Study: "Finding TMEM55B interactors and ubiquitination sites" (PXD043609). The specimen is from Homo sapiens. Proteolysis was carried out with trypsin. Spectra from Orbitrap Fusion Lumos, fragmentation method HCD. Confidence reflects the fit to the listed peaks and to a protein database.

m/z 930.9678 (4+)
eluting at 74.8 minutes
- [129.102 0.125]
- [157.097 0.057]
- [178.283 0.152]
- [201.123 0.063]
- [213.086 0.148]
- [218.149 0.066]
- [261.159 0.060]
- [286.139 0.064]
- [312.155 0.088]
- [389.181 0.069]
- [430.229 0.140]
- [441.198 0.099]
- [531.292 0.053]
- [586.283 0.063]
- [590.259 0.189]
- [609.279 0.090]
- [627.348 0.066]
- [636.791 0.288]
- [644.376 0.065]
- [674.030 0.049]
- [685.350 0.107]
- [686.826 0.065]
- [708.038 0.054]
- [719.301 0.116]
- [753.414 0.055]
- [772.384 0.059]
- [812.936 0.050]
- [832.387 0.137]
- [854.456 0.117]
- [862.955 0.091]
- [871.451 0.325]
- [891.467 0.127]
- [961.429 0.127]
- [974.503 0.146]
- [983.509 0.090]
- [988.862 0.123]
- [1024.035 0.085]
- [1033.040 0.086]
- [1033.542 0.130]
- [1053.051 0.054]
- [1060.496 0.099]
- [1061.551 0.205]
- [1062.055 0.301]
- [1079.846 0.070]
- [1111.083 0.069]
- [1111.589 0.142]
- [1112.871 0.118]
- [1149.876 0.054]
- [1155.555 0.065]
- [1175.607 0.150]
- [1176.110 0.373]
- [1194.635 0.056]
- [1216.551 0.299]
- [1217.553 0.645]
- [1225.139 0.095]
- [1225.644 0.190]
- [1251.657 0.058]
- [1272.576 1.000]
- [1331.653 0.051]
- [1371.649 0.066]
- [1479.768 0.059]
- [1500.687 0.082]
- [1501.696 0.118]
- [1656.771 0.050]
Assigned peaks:
- y2 +AK, 218.15
- y4 +PD, 430.23
- y5 +C[Carbamidomethyl], 590.26
- y6 +E, 719.30
- y7 +L, 832.39
- y8 +E, 961.43
- y9 +V, 1060.50
- y11 +PD, 1272.58
- y11²⁺, 636.79
- y12 +V, 1371.65
- y13 +E, 1500.69
- y15 +GV, 1656.77
- b6, 586.28
- b7 +V, 685.35
- b8 +S, 772.38
- b9 +V, 871.45
- b17²⁺, 862.96
- b18²⁺ +G, 891.47
- b20²⁺ +PS, 983.51
- b21²⁺ +V, 1033.04
- b22²⁺ +G, 1061.55
- b22³⁺, 708.04
- b23²⁺ +V, 1111.08
- b24²⁺ +E, 1175.61
- b25²⁺ +V, 1225.14
- y1-H2O, 129.10
- y2-NH3, 201.12
- b20-H2O²⁺, 974.50
- b21-H2O²⁺, 1024.04
- int(VG), 157.10
- int(PD), 213.09
- int(ADV), 286.14
- int(VPD), 312.16
- int(EVPD), 441.20
- b21²⁺ 13C, 1033.54
- b22²⁺ 13C, 1062.06
- b23²⁺ 13C, 1111.59
- b24²⁺ 13C, 1176.11
- b25²⁺ 13C, 1225.64
- y13 13C, 1501.70
Possible sequences:
1) VKGDADVSVPKLEGDLTGPSVGVEVPDVELEC[Carbamidomethyl]PDAK (confidence 98%)
Modified residues: carbamidomethylation on C32
Monoisotopic mass: 3719.8452 Da
Mass error: -0.8 ppm
Share of listed intensity explained: 70%
Backbone bonds with an ion: 19 of 35
Observed mass: 3719.842 Da